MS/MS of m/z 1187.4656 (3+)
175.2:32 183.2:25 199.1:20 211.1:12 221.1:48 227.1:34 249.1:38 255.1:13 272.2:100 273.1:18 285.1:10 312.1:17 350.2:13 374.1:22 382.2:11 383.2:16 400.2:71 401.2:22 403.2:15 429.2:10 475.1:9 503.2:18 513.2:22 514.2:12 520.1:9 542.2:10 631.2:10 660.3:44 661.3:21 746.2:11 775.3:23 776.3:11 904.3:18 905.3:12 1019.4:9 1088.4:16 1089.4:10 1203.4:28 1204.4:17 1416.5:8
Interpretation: unidentified

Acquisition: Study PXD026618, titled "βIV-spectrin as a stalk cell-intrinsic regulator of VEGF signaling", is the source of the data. Organism of origin: Mus musculus. Recorded for this sample: material: endothelial cells; extract: phosphopeptide enrichment, TiO2. Instrument used: Orbitrap Fusion Lumos. Fragment tolerance: 0.5 m/z.